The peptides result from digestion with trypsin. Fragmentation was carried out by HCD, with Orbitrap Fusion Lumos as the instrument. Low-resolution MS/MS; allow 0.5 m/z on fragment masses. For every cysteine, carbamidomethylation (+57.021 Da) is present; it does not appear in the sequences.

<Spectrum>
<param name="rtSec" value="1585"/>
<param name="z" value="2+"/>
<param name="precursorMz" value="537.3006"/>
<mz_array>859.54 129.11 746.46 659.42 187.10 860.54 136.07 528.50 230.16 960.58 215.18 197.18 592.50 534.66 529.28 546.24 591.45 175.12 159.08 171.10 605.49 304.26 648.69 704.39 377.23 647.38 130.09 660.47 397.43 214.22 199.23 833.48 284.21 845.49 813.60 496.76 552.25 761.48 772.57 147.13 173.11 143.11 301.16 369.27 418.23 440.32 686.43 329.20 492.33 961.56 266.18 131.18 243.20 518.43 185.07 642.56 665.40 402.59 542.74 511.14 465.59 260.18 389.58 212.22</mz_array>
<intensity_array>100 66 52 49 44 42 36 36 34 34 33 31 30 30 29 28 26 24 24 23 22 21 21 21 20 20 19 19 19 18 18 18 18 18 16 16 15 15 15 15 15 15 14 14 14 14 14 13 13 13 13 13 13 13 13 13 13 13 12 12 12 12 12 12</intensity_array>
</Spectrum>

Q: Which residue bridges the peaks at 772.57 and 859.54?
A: A residue mass of 87.03, that of serine (S), matches the observed gap of 86.97.

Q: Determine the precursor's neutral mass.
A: 1072.587 Da, obtained as 2 × (m/z − 1.00728).

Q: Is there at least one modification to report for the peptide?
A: No, none to report.

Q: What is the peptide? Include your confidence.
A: ITSLLQNER 99%

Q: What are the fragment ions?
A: {"y1": 175.12, "y2": 304.26, "y3": 418.23, "y4": 546.24, "y5": 659.42, "y6": 772.57, "y7": 859.54, "y8": 960.58, "b2": 215.18, "b2-H2O": 197.18, "b3-H2O": 284.21, "a2": 187.10, "precursor-H2O^2+": 528.50, "y5 M+1": 660.47, "y7 M+1": 860.54, "y8 M+1": 961.56}

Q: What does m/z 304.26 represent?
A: It is y2 at m/z 304.26: the last 2 residues (ER), charge 1+.